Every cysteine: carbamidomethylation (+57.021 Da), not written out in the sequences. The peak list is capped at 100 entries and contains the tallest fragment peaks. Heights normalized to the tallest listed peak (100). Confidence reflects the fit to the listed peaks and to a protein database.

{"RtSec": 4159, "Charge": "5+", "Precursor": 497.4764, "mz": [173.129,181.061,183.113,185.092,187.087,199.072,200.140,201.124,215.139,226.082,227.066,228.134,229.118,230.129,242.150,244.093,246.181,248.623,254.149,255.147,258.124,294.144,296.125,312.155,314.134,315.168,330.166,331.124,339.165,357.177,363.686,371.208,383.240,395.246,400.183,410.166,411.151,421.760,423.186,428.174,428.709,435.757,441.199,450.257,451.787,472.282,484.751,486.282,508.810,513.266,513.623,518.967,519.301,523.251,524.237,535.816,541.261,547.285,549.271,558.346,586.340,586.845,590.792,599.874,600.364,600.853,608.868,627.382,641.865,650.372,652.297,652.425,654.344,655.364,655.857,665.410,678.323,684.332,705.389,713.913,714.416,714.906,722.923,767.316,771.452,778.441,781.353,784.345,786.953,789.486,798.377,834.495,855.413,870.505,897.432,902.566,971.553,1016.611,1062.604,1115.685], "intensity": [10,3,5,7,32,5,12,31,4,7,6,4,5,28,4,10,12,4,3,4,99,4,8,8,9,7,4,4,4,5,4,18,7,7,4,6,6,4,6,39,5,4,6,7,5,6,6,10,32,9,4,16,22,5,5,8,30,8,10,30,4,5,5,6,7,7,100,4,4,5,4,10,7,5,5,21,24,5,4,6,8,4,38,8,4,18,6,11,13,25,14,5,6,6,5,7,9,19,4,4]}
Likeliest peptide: AWIPSENIQDITVNIHRLHVK, probability 0.99
Mods: none
Formula: C112H179N33O31
Theoretical neutral mass: 2482.3445 Da
Mass error: +0.5 ppm
Bonds covered: 15 of 20
Source protein: Zinc finger MYND domain-containing protein 11 (ZMYND11, Q15326)
Protein's organism: Homo sapiens
Fragment matches: y10^2+ = 608.87, b2 = 258.12, internal PSEN = 428.17, y12^2+ = 722.92, y8^2+ = 508.81, internal TV = 201.12, y9^2+ = 558.35, internal PSENI = 541.26, a2 = 230.13, y6 = 789.49, y11^2+ = 665.41, y8 = 1016.61, y13-NH3^2+ = 778.44, b3 = 371.21, b7 = 798.38, y13^2+ = 786.95, internal NI-CO = 200.14, y2 = 246.18, y5 = 652.43, internal EN = 244.09, internal TV-CO = 173.13, internal PSE = 314.13, internal DIT-H2O = 312.16, internal PSE-H2O = 296.13, y12-NH3^2+ = 714.42, y7 = 902.57, internal EN-H2O = 226.08, internal TVN = 315.17, y3 = 383.24, internal PS = 185.09, y6^2+ = 395.25, b7-NH3 = 781.35, y12-H2O^2+ = 713.91, internal ENI = 357.18, internal DI = 229.12, b6 = 684.33, y14-H2O^2+ = 834.50, internal TV-H2O = 183.11, y7^2+ = 451.79, internal SEN = 331.12, internal ENI-H2O = 339.17, internal DIT = 330.17, internal IT = 215.14, internal NI = 228.13, internal IQ = 242.15, y9 = 1115.69

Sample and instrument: The sample was obtained from Homo sapiens. The sample: strain: U2OS; treatment: hydroxyurea; time: 24 h; extract: His10-SUMO-2 conjugate purification (denaturing). Proteins were digested with trypsin. Fragmented by HCD.